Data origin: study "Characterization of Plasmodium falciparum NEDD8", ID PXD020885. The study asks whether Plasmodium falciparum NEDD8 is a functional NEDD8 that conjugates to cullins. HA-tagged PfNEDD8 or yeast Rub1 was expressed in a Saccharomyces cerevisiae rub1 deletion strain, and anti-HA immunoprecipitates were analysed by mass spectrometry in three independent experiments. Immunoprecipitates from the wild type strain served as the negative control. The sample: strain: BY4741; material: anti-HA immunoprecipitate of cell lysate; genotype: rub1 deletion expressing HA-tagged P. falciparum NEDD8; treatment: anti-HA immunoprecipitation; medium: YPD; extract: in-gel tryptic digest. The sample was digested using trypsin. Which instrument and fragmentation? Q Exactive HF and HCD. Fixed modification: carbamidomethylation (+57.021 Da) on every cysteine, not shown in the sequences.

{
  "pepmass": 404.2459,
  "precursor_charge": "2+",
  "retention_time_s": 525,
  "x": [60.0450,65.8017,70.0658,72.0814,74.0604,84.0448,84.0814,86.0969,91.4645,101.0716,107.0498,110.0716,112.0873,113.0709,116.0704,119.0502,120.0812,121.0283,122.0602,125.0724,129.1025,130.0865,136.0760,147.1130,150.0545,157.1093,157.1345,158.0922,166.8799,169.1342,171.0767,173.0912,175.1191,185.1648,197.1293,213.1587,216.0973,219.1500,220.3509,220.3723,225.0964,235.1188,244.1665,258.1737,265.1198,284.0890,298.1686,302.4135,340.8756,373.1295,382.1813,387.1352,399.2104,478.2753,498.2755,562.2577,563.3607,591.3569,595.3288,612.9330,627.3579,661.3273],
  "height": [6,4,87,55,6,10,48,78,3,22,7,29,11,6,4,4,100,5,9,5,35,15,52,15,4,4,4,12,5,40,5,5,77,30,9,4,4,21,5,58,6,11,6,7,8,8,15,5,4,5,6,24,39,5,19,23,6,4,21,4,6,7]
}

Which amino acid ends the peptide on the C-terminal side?
The residue is arginine (R).

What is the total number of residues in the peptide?
Its length is 7 residues.

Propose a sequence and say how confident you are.
LVPVSHR (prob. 0.85)

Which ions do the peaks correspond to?
60.05 S immonium | 70.07 P immonium | 72.08 V immonium | 86.10 L/I immonium | 110.07 H immonium | 112.09 R-NH3 immonium | 157.11 y1-H2O | 158.09 y1-NH3 | 169.13 internal VP-CO | 175.12 y1 | 185.16 a2 | 197.13 internal VP | 213.16 b2 | 225.10 internal SH | 298.17 y5²⁺ | 382.18 y3-NH3 | 399.21 y3 | 498.28 y4 | 595.33 y5

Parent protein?
Glutamate decarboxylase (GAD1, Q04792), residues 208 to 214.

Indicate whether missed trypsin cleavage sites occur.
None.